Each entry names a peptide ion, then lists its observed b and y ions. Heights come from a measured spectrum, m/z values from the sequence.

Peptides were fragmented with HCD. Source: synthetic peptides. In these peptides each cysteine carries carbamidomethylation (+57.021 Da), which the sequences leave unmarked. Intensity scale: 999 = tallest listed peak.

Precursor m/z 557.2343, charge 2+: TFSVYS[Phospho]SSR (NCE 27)
865.345 [999] = y(7)+
249.123 [579] = b(2)+
679.245 [529] = y(5)+
336.155 [200] = b(3)+
778.313 [200] = y(6)+
175.119 [140] = y(1)+
262.151 [140] = y(2)+
516.181 [100] = y(4)+
506.710 [40] = y(8)++
340.126 [30] = y(5)++
1012.414 [30] = y(8)+

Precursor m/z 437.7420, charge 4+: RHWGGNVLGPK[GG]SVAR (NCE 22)
404.204 [999] = b(7)++
386.227 [979] = y(6)++
432.257 [779] = y(4)+
414.738 [599] = y(7)++
489.257 [470] = b(9)++
354.670 [380] = b(6)++
828.469 [280] = y(7)+
294.167 [220] = b(2)+
807.401 [220] = b(7)+
460.746 [200] = b(8)++
439.571 [190] = b(11)+++
708.332 [170] = b(6)+
345.224 [160] = y(3)+
471.280 [130] = y(8)++
674.394 [120] = y(5)+
771.447 [120] = y(6)+
246.156 [110] = y(2)+
269.138 [70] = b(4)++
977.506 [70] = b(9)+
175.119 [60] = y(1)+
240.627 [60] = b(3)++
480.247 [60] = b(3)+
634.857 [60] = y(12)++
920.485 [50] = b(8)+
147.587 [40] = b(2)++
468.581 [40] = b(12)+++
485.600 [40] = y(13)+++
577.836 [40] = y(10)++
606.346 [40] = y(11)++
727.897 [30] = y(13)++
941.553 [30] = y(8)+
297.648 [20] = b(5)++
307.500 [20] = b(8)+++
326.507 [20] = b(9)+++
537.783 [20] = b(10)++
658.852 [20] = b(11)++
702.368 [20] = b(12)++

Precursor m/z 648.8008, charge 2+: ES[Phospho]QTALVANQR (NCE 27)
587.326 [999] = y(5)+
488.258 [989] = y(4)+
700.410 [789] = y(6)+
771.447 [509] = y(7)+
872.495 [330] = y(8)+
417.220 [230] = y(3)+
175.119 [80] = y(1)+
303.178 [70] = y(2)+
1000.553 [30] = y(9)+

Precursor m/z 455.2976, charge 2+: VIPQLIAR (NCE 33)
697.436 [999] = y(6)+
349.221 [589] = y(6)++
472.324 [460] = y(4)+
600.383 [350] = y(5)+
175.119 [130] = y(1)+
359.240 [120] = y(3)+
213.160 [80] = b(2)+
246.156 [50] = y(2)+

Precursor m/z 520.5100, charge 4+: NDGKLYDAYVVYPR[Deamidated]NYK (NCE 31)
520.282 [999] = y(8)++
310.176 [939] = y(2)+
678.357 [819] = y(5)+
841.420 [739] = y(6)+
470.748 [669] = y(7)++
940.489 [569] = y(7)+
601.814 [440] = y(9)++
421.214 [340] = y(6)++
637.332 [190] = y(10)++
694.846 [170] = y(11)++
147.113 [140] = y(1)+
1039.557 [140] = y(8)+
230.077 [130] = b(2)+
877.405 [120] = b(8)+
776.378 [110] = y(12)++
339.682 [100] = y(5)++
832.920 [100] = y(13)++
617.321 [90] = y(15)+++
806.368 [70] = b(7)+
828.407 [70] = b(14)++
655.663 [60] = y(16)+++
691.341 [60] = b(6)+
401.545 [50] = y(9)+++
528.278 [50] = b(5)+
424.219 [40] = y(3)+
347.191 [30] = y(8)+++
415.194 [30] = b(4)+
581.304 [30] = y(4)+
598.314 [30] = y(14)+++
1202.620 [30] = y(9)+
403.688 [10] = b(7)++

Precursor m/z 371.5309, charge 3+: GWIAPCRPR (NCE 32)
343.182 [999] = y(5)++
378.700 [939] = y(6)++
435.242 [899] = y(7)++
528.282 [609] = y(8)++
244.108 [400] = b(2)+
175.119 [330] = y(1)+
685.356 [260] = y(5)+
272.172 [150] = y(2)+
588.303 [100] = y(4)+
428.273 [80] = y(3)+
756.393 [50] = y(6)+
685.313 [30] = b(6)+
841.414 [30] = b(7)+
294.655 [20] = y(4)++
469.737 [10] = b(8)++